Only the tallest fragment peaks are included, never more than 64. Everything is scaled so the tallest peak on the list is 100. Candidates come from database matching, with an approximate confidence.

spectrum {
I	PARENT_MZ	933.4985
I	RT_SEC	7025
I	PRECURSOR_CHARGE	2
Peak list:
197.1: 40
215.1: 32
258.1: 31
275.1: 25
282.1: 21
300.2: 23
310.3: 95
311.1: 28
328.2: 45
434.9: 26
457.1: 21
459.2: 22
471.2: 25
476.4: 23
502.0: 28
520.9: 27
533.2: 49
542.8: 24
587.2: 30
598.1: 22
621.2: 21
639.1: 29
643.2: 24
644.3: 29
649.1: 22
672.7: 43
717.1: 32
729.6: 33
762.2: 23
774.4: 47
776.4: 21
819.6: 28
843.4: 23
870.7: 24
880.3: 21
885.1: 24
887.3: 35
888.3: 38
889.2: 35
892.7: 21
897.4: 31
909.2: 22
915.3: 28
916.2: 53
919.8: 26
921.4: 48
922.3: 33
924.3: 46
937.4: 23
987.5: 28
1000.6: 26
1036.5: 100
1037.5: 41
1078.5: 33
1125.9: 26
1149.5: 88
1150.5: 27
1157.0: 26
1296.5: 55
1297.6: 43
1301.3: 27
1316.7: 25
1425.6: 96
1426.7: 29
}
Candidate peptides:
- LTLLEFLDFLQEEQK [0.99]
Modifications: none
Molecular formula: C87H136N18O27
Calculated monoisotopic mass: 1864.9822 Da
Precursor error: +0.1 ppm
Intensity explained: 49%
Cleavages seen: 10 of 14
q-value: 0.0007
Measured neutral mass: 1864.982 Da
Order taken from the database: L1-T2, L10-Q11, Q14-K15
Peak labels:
275.1 → y2
533.2 → y4
774.4 → y6
921.4 → y7
1036.5 → y8
1149.5 → y9
1296.5 → y10
1425.6 → y11
215.1 → b2
328.2 → b3
258.1 → y2-NH3
643.2 → y5-H2O
644.3 → y5-NH3
197.1 → b2-H2O
310.3 → b3-H2O
1316.7 → b11-NH3
300.2 → a3
924.3 → prec-H2O++
922.3 → y7 M+1
1037.5 → y8 M+1
1150.5 → y9 M+1
1297.6 → y10 M+1
1426.7 → y11 M+1

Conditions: This one is from Homo sapiens. Sample conditions: material: skeletal muscle biopsy; clinical group: healthy (no neuromuscular disorder); extract: whole tissue protein lysate, tryptic digest. Enzymatic digestion was performed using trypsin. Note that the data were acquired on Orbitrap Fusion Lumos with HCD fragmentation. Low-resolution MS/MS; allow 0.5 m/z on fragment masses.